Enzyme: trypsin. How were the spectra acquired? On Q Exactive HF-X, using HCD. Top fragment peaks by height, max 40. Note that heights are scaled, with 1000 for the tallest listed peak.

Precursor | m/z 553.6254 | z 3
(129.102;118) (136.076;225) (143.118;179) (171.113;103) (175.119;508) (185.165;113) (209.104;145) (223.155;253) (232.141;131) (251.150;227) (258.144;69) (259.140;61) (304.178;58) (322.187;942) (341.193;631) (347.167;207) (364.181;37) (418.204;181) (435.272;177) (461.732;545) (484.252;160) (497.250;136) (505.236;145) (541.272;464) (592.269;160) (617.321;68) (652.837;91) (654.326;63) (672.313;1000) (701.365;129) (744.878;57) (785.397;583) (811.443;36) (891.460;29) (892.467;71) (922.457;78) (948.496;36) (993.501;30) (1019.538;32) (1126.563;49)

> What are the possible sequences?
GLSPADVAHEHLKER (very high)

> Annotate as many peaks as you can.
175.119 [y1], 811.443 [y6], 948.496 [y7], 1019.538 [y8], 617.321 [y10^2], 652.837 [y11^2], 701.365 [y12^2], 744.878 [y13^2], 171.113 [b2], 258.144 [b3], 143.118 [a2]

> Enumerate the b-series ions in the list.
b2 and b3.

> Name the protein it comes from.
Zinc finger protein GLI2 (Gli2, Q0VGT2), residues 143 to 157.